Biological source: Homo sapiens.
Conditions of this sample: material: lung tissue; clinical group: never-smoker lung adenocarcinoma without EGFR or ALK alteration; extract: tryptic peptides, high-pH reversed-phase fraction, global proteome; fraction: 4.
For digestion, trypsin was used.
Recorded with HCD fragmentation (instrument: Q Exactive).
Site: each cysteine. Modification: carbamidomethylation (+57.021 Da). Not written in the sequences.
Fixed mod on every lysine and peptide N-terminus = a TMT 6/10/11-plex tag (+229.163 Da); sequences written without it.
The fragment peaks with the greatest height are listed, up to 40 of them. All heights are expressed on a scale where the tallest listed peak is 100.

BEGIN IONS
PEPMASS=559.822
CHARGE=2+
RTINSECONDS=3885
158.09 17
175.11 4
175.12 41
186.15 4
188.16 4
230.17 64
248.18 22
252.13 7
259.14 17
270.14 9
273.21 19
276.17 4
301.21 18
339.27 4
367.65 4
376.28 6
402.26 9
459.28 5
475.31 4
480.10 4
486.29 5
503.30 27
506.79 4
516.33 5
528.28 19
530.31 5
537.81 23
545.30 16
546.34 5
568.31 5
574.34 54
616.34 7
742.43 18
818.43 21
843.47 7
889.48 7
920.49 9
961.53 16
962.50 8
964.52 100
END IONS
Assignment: ATTAPATTR [99%]
Modified residues: only the fixed ones
Theoretical neutral mass: 1117.6294 Da
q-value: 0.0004
Precursor neutral mass: 1117.629 Da
Stretches of unproven order: P5-A6
Fragment assignments: 175.12 y1 | 276.17 y2 | 545.30 y5 | 616.34 y6 | 818.43 y8 | 301.21 b1 | 402.26 b2 | 503.30 b3 | 574.34 b4 | 742.43 b6 | 843.47 b7 | 158.09 y1-NH3 | 259.14 y2-NH3 | 528.28 y5-NH3 | 273.21 a1 | 475.31 a3 | 546.34 a4 | 252.13 internal TAP-H2O | 270.14 internal TAP | 230.17 whole tag